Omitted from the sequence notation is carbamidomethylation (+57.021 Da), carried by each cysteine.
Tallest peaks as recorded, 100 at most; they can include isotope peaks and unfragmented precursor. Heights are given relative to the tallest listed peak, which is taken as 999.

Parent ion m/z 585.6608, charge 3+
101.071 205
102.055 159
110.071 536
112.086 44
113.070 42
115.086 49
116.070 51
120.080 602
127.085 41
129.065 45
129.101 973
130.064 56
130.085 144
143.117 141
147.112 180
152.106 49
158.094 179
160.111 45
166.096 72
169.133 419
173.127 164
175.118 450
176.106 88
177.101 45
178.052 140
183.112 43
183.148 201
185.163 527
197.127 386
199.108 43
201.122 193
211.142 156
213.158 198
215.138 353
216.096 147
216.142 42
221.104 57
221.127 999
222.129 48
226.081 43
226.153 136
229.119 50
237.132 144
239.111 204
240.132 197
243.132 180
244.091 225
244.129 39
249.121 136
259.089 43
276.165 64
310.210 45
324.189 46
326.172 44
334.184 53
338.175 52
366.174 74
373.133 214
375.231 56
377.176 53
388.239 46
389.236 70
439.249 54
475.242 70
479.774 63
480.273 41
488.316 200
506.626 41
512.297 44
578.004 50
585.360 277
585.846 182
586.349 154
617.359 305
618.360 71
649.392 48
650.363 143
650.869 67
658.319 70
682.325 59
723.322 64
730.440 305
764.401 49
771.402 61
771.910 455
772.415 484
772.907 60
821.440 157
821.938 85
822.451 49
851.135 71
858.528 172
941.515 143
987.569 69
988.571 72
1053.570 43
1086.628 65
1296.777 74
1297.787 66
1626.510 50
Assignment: IVNEELVGILGGETRR
Chance of being right: 0.90
Other contenders: none close
Modified residues: none
Elemental formula: C75H131N23O25
Mass error: -4.6 ppm
Matched intensity: 22%
Bond coverage: 6 of 15
Taxon: Streptomyces coelicolor
Order not fixed by the main ion series: N3-E4, E5-V7, G8-L10, G11-R15
Matched peaks: 185.163 [a(2)+], 772.415 [y(14)++ M+1], 771.910 [y(14)++], 175.118 [y(1)+], 213.158 [b(2)+], 158.094 [y(1)-NH3+], 102.055 [E immonium], 821.440 [y(15)++], 650.363 [y(12)++], 941.515 [y(9)-NH3+], 821.938 [y(15)++ M+1], 658.319 [y(6)-NH3+], 650.869 [y(12)++ M+1], 479.774 [y(9)++], 771.402 [y(7)-NH3+], 338.175 [y(6)++], 112.086 [R-NH3 immonium], 480.273 [y(9)++ M+1]

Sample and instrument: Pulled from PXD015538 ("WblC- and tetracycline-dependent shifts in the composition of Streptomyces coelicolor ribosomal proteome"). Biological source: Streptomyces coelicolor A3(2). Sample details: strain: A3(2); material: 70S ribosome fraction; genotype: wblC deletion mutant; treatment: tetracycline; dose: 0.25 µg/ml; time: 2 h. Protease: trypsin. The spectra come from Q Exactive, and fragmentation was by HCD.